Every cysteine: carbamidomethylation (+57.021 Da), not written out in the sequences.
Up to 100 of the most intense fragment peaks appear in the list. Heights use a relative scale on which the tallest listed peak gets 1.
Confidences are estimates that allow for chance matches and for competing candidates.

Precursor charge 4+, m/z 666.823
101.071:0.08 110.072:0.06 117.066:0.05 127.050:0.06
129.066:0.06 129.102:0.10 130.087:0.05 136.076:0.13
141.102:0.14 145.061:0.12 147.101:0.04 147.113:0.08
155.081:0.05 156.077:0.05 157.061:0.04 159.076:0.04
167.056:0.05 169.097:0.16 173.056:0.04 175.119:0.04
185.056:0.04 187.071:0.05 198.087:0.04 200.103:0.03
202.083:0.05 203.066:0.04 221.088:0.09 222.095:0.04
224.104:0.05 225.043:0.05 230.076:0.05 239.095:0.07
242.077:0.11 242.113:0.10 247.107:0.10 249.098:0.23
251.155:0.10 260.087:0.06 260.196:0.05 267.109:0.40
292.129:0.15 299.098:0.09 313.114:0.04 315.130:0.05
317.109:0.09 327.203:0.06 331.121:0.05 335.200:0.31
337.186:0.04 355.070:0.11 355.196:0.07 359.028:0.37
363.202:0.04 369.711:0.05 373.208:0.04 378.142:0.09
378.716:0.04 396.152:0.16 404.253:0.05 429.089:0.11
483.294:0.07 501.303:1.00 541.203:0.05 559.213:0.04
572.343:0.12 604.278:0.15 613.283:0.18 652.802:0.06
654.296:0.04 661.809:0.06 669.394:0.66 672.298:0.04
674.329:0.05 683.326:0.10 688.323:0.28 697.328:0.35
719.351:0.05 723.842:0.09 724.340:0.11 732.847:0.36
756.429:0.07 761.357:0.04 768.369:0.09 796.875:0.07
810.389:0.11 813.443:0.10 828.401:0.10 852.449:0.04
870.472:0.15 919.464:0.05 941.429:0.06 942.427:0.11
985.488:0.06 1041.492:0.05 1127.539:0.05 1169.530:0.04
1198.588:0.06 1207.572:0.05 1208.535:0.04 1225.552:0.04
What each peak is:
  147.113 y1
  260.196 y2
  404.253 y4
  501.303 y5
  251.155 y5++
  572.343 y6
  669.394 y7
  335.200 y7++
  756.429 y8
  378.716 y8++
  813.443 y9
  870.472 y10
  985.488 y11
  267.109 b2
  396.152 b3
  559.213 b4
  672.298 b5
  828.401 b6
  1225.552 b11
  613.283 b11++
  661.809 b12++
  697.328 b13++
  732.847 b14++
  768.369 b15++
  796.875 b16++
  129.102 y1-H2O
  130.087 y1-NH3
  483.294 y5-H2O
  369.711 y8-H2O++
  852.449 y10-H2O
  249.098 b2-H2O
  378.142 b3-H2O
  541.203 b4-H2O
  810.389 b6-H2O
  1208.535 b11-NH3
  604.278 b11-H2O++
  652.802 b12-H2O++
  688.323 b13-H2O++
  723.842 b14-H2O++
  724.340 b14-NH3++
  101.071 int. AG-CO
  117.066 int. GS-CO
  127.050 int. GS-H2O
  129.066 int. AG
  141.102 int. PA-CO
  145.061 int. GS
  155.081 int. PG
  159.076 int. GE-CO
  169.097 int. PA
  173.056 int. DG
  185.056 int. SD-H2O
  187.071 int. GE
  200.103 int. AAG
  202.083 int. GGS
  203.066 int. SD
  224.104 int. GSP-H2O
  230.076 int. DGG
  242.077 int. GSD-H2O
  242.113 int. GSP
  260.087 int. GSD
  317.109 int. GSDG
  355.196 int. PGSL
  110.072 H immonium
  136.076 Y immonium
Sequence: EHEYLRPGGEGPAAAGSDGGSPAPGSLK (99%)
PTMs: none
Calculated monoisotopic mass: 2663.2576 Da
Bonds covered: 21 of 27
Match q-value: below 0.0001

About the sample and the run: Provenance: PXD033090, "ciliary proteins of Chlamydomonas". The sample was prepared from Chlamydomonas reinhardtii. The sample: strain: 21gr (CC-1690, mt+); genotype: wild type; material: cilia. Proteins were cut into peptides with trypsin. MS instrument: Q Exactive HF | fragmentation: HCD.